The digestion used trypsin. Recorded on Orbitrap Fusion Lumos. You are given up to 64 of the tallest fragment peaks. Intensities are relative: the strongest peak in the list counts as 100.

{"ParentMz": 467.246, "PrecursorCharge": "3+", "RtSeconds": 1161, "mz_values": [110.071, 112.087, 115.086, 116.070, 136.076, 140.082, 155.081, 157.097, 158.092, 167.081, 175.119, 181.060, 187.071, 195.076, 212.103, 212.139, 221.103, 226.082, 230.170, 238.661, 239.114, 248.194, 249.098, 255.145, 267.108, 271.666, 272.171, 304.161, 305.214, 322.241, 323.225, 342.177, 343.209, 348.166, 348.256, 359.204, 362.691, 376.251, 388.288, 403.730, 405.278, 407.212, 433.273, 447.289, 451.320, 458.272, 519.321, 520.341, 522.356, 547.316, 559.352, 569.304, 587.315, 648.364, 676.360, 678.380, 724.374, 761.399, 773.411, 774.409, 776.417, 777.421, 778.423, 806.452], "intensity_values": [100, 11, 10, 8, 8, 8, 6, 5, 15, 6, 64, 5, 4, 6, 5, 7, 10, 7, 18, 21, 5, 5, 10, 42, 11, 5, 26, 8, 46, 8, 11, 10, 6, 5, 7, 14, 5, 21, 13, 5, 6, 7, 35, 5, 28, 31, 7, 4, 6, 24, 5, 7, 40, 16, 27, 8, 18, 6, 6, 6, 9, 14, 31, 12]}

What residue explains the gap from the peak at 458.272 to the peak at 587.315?
Observed 129.043, residue mass 129.043, matched to glutamate (E).

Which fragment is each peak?
y1: 175.119
y2: 272.171
y3: 359.204
y4: 458.272
y5: 587.315
y6: 724.374
y6²⁺: 362.691
b1: 433.273
b2: 547.316
b3: 676.360
b4²⁺: 407.212
y1-NH3: 158.092
y2-NH3: 255.145
y3-NH3: 342.177
y5-H2O: 569.304
a1: 405.278
a2: 519.321
a3: 648.364
internal EH-CO: 239.114
internal EH-H2O: 249.098
internal EH: 267.108
immonium H: 110.071
immonium R-NH3: 112.087
cleaved tag: 305.214

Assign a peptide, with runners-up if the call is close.
[TMTpro]-QNEHEVSPR (confidence 99%)

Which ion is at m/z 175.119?
The peak at m/z 175.119 belongs to y1, i.e. the last residue (R), charge 1+.

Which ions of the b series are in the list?
b1, b2, b3 and b4.

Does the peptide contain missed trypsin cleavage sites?
There are none.

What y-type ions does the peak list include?
y1, y2, y3, y4, y5 and y6.